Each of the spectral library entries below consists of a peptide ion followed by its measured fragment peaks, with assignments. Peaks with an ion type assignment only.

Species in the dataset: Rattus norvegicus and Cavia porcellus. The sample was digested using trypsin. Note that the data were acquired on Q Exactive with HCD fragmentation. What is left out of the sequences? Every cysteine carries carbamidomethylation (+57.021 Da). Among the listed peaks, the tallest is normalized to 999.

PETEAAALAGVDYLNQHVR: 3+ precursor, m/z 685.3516
```text
- 158.093 , 196 [y1-17]
- 175.120 , 999 [y1]
- 199.109 , 675 [a2]
- 214.120 , 150 [internal AAA]
- 227.103 , 676 [b2]
- 228.136 , 164 [internal AGV]
- 242.151 , 243 [internal LAG]
- 272.127 , 176 [internal EAA]
- 274.188 , 187 [y2]
- 302.133 , 154 [internal TEA]
- 310.142 , 251 [b3-18]
- 313.189 , 189 [internal ALAG]
- 328.152 , 272 [b3]
- 343.165 , 171 [internal EAAA]
- 356.196 , 166 [internal LNQ]
- 411.251 , 211 [y3]
- 457.191 , 178 [b4]
- 528.228 , 182 [b5]
- 539.310 , 276 [y4]
- 599.263 , 253 [b6]
- 636.331 , 187 [y11^2]
- 652.291 , 156 [b7-18]
- 653.351 , 733 [y5]
- 670.305 , 440 [b7]
- 766.437 , 557 [y6]
- 1044.526 , 729 [y8]
- 1200.620 , 453 [y10]
- 1271.655 , 283 [y11]
```
P(correct): 0.99